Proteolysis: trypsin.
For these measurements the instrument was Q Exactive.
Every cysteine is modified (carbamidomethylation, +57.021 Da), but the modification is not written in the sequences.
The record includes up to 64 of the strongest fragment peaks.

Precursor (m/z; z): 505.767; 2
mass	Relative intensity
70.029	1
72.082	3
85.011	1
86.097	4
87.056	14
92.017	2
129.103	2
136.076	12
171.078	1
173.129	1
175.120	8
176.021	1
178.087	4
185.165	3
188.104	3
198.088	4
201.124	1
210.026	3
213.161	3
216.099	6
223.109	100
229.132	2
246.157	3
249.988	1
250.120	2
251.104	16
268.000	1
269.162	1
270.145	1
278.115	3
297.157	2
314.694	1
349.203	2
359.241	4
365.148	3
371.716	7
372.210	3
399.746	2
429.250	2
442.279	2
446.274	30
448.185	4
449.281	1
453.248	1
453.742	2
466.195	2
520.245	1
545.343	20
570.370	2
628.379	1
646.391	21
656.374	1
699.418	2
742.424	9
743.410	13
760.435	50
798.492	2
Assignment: SYNTVSLAR
Probability: 99%
Lower-ranked matches: none
Modified residues: none
Chemical formula: C43H71N13O15
Matched intensity: 89%
Stretches of unproven order: S1-Y2
Ion assignments: {"72.082": "imm V", "86.097": "imm L/I", "87.056": "imm N", "136.076": "imm Y", "173.129": "int(TV-CO)", "175.120": "y1", "188.104": "int(NT-CO)", "198.088": "int(NT-H2O)", "201.124": "int(TV)", "216.099": "int(NT)", "223.109": "a2", "229.132": "y2-NH3", "246.157": "y2", "250.120": "int(YN-CO)", "251.104": "b2", "278.115": "int(YN)", "314.694": "y6-H2O²⁺", "359.241": "y3", "365.148": "b3", "371.716": "y7-H2O²⁺", "372.210": "y7-NH3²⁺", "429.250": "y4-NH3", "446.274": "y4", "448.185": "b4-H2O", "453.248": "y8-H2O²⁺", "453.742": "y8-NH3²⁺", "466.195": "b4", "545.343": "y5", "628.379": "y6-H2O", "646.391": "y6", "742.424": "y7-H2O", "743.410": "y7-NH3", "760.435": "y7"}